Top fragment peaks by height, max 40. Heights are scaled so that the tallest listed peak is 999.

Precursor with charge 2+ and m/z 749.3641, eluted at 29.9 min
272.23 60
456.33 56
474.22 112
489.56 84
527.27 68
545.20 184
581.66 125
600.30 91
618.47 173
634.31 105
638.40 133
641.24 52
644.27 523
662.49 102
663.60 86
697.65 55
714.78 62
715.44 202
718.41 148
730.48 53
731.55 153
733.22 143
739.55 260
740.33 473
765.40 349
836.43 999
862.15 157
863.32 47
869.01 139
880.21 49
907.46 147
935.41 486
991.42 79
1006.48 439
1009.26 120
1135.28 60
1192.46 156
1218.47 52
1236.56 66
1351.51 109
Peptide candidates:
- FGTGEAVAFENIDK (confidence 0.99)
Modified residues: none
Calculated mass: 1496.7147 Da
Precursor mass error: -0.7 ppm
Backbone bonds with an ion: 10 of 13
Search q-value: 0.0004
Fragment annotation:
272.23 60 none
456.33 56 none
474.22 112 b5-H2O
489.56 84 none
527.27 68 none
545.20 184 b6-H2O
581.66 125 none
600.30 91 y5-H2O
618.47 173 y5
634.31 105 a7
638.40 133 y12-H2O 2+
641.24 52 none
644.27 523 b7-H2O
662.49 102 b7
663.60 86 none
697.65 55 none
714.78 62 none
715.44 202 b8-H2O
718.41 148 none
730.48 53 none
731.55 153 none
733.22 143 b8
739.55 260 none
740.33 473 parent-H2O 2+
765.40 349 y6
836.43 999 y7
862.15 157 none
863.32 47 none
869.01 139 none
880.21 49 b9
907.46 147 none
935.41 486 y8
991.42 79 b10-H2O
1006.48 439 y9
1009.26 120 b10
1135.28 60 y10
1192.46 156 y11
1218.47 52 b12-H2O
1236.56 66 b12
1351.51 109 b13

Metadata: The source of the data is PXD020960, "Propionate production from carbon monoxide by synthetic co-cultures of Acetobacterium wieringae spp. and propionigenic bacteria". The study covers Acetobacterium wieringae and Anaerotignum neopropionicum DSM 3847. Sample conditions: strain: Acetobacterium wieringae strain JM + Anaerotignum neopropionicum DSM 3847; material: cell pellet; treatment: carbon monoxide with 20 mM acetate; medium: basal medium with 1 mM formate, 0.1 g/L yeast extract, 20 mM acetate, CO/N2/CO2 (50:30:20) headspace; time: day 4; extract: SDS lysate, in-gel trypsin digest; fraction: gel slice 2. Digestion of the proteins employed trypsin. Recorded with CID fragmentation (instrument: LTQ Orbitrap). Fragment masses are of low resolution, good to about 0.5 m/z.